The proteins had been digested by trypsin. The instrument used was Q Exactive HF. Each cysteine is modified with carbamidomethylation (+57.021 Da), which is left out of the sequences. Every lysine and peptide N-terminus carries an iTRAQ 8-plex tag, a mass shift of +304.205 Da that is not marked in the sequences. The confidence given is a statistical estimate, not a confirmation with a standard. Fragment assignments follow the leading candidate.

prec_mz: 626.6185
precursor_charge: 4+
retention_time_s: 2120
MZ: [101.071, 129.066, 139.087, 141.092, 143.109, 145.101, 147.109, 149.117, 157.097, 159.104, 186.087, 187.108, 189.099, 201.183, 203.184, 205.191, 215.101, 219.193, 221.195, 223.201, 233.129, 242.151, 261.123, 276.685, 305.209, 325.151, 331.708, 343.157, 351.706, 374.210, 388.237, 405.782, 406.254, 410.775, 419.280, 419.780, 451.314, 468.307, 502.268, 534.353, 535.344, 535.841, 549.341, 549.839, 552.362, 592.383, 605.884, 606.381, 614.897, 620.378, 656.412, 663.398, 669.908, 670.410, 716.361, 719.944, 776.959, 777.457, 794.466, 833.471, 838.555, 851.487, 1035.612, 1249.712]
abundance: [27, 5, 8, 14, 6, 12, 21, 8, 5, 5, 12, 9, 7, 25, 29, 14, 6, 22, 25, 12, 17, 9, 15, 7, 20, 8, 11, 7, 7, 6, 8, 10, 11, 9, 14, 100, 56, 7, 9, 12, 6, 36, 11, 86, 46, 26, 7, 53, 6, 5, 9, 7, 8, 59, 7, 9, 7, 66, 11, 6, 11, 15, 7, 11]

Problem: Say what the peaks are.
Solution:
451.314 → y(1) +K
552.362 → y(2) +T
276.685 → y(2)^2
794.466 → y(5) +GGQ
851.487 → y(6) +G
406.254 → b(1) +T
838.555 → b(2) +K
419.780 → b(2)^2
468.307 → b(3)^2 +P
549.839 → b(4)^2 +Y
606.381 → b(5)^2 +I
670.410 → b(6)^2 +Q
719.944 → b(7)^2 +V
777.457 → b(8)^2 +D
534.353 → y(2)-H2O
663.398 → y(3)-NH3
331.708 → y(3)-H2O^2
833.471 → y(6)-H2O
410.775 → b(2)-H2O^2
157.097 → int VG
186.087 → int GQ
187.108 → int VD-CO
215.101 → int VD
233.129 → int PY-CO
242.151 → int IQ
261.123 → int PY
343.157 → int QVD
716.361 → int PYIQVD
101.071 → imm. Q
305.209 → whole tag

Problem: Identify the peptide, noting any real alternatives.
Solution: TKPYIQVDVGGGQTK (99%)

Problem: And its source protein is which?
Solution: Endoplasmic reticulum chaperone BIP (HSPA5, A0A8C2RB60), residues 125 to 139.